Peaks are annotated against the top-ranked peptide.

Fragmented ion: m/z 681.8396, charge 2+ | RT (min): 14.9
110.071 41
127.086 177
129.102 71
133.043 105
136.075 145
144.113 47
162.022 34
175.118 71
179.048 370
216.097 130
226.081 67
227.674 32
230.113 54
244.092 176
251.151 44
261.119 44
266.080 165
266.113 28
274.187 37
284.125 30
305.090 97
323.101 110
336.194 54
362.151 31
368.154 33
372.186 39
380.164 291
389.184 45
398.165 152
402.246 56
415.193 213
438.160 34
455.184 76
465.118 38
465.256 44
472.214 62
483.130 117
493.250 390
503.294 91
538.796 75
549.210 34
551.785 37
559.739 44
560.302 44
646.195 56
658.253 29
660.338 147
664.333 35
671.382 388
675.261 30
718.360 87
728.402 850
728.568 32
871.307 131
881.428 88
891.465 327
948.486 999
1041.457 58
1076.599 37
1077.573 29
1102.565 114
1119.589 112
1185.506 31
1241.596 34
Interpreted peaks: y1 (175.118), y2 (274.187), y3 (402.246), y4 (503.294), y6 (671.382), y6²⁺ (336.194), y7 (728.402), y8 (891.465), y9 (948.486), y10 (1119.589), y10²⁺ (560.302), b2 (244.092), b3 (415.193), b4 (472.214), y10-NH3 (1102.565), y10-NH3²⁺ (551.785), b2-H2O (226.081), b3-NH3 (398.165), b4-NH3 (455.184), a2 (216.097), TQ internal (230.113), YGPA internal (389.184), Imm-Y (136.075)
Putative peptide: NEK[Carbamyl]GYGPATQVR - 90%
Chemical formula: C57H91N19O20 | Monoisotopic mass: 1361.6688 Da | Error: -3.0 ppm | Explained intensity: 56% | Bond coverage: 9 of 11 | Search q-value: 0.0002

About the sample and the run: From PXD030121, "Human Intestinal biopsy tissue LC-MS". Origin (species): Homo sapiens. Proteomic analysis of colon biopsy tissue from ulcerative colitis patients, comparing responders and non-responders to infliximab, and severe versus mild disease without infliximab history. The aim is to identify candidate drug targets and predictors of non-response to infliximab. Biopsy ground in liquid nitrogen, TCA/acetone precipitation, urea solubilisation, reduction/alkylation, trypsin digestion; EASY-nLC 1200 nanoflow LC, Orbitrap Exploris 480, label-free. Experimental condition: material: colon biopsy tissue; clinical group: severe ulcerative colitis; treatment: none (no infliximab history). Cleaved with trypsin. Setup: Orbitrap Exploris 480, HCD.